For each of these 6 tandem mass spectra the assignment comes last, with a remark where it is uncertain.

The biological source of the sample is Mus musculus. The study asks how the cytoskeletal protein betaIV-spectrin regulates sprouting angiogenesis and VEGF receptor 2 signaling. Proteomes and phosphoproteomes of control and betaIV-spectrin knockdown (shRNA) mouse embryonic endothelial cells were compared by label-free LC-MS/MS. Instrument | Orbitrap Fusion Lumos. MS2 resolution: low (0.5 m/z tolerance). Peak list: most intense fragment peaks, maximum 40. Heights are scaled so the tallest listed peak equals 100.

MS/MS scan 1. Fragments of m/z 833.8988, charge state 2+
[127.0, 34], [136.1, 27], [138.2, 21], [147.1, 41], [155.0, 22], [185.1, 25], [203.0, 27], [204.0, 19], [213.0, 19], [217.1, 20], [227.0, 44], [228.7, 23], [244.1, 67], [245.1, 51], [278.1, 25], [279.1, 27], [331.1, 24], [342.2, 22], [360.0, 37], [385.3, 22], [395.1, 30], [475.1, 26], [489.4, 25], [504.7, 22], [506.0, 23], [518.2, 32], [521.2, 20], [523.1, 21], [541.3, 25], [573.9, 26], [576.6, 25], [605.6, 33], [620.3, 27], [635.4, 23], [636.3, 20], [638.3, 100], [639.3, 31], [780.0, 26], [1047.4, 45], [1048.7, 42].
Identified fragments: no ion series assigned
Peptide call: unknown
Precursor neutral mass: 1665.783 Da

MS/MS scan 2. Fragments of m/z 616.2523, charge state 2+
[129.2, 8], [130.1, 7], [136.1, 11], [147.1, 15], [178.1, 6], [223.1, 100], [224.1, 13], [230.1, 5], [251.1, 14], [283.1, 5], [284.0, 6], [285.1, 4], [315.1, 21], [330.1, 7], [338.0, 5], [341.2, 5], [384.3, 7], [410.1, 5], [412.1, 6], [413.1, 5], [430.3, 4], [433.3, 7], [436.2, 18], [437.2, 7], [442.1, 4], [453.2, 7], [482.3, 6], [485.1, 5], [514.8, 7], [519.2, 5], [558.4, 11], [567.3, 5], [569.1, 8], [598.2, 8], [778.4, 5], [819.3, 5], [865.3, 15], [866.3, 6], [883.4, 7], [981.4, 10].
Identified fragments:
147.1	y1
315.1	y3
482.3	y4
569.1	y5
981.4	y9
251.1	b2
338.0	b3
129.2	y1-H2O
384.3	y4-H3PO4
883.4	y9-H3PO4
819.3	b8-H3PO4
410.1	b8-H3PO4²⁺
223.1	a2
136.1	imm. Y
Peptide call: SYSSTHSS(+79.97)PAK
ID confidence: strong
Runners-up: none close
Monoisotopic mass: 1230.4918 Da
Precursor neutral mass: 1230.490 Da

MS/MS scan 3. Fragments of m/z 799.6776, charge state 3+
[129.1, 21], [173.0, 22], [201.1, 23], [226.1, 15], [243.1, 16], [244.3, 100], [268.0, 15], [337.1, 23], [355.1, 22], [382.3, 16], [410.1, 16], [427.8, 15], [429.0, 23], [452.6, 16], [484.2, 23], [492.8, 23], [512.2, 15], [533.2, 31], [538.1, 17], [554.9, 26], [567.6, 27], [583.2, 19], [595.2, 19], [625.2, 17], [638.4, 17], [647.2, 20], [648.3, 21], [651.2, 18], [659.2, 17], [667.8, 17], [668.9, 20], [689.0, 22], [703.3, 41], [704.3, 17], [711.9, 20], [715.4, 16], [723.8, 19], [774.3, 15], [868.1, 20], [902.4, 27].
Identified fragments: no ion series assigned
Peptide call: unknown
Precursor neutral mass: 2396.011 Da

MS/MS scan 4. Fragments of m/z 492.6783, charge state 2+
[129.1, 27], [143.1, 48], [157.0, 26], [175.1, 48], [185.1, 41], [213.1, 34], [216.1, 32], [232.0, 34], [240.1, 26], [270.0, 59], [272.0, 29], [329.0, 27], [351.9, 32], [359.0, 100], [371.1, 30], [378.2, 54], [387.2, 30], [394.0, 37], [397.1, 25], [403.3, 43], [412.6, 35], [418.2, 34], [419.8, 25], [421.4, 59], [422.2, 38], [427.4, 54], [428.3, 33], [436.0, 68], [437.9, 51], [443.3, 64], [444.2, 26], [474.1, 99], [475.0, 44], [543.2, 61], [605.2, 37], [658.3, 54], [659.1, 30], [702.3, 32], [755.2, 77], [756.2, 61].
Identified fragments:
175.1	y1
359.0	y3
756.2	y6
427.4	y7²⁺
157.0	y1-H2O
543.2	y5-H3PO4
272.0	y5-H3PO4²⁺
658.3	y6-H3PO4
755.2	y7-H3PO4
659.1	y6-H3PO4+i
Peptide call: MPDDS(+79.97)PSR
ID confidence: very strong
Runners-up: none close
Monoisotopic mass: 983.3420 Da
Precursor neutral mass: 983.342 Da

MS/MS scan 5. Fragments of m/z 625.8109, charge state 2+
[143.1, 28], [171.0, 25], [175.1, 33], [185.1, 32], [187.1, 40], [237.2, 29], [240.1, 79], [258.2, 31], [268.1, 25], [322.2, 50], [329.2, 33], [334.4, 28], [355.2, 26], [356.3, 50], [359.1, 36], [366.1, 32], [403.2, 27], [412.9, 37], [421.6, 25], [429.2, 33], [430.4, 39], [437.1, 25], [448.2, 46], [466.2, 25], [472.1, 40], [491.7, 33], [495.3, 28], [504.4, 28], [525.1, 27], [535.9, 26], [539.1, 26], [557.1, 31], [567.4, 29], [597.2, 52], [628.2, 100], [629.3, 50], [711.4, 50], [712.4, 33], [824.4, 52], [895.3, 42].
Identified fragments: no ion series assigned
Peptide call: unassigned
Precursor neutral mass: 1249.607 Da

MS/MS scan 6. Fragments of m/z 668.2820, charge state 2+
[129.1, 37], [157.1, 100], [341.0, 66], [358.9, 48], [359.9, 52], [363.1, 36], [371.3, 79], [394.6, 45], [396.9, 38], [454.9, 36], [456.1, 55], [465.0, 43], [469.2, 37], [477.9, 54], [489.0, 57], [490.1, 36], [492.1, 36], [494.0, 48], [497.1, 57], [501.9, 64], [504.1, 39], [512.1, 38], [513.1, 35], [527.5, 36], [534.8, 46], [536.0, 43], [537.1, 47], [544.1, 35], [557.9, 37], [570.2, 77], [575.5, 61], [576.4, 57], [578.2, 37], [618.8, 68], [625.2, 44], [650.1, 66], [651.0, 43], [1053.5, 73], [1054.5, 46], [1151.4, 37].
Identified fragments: no ion series assigned
Peptide call: not identified
Precursor neutral mass: 1334.549 Da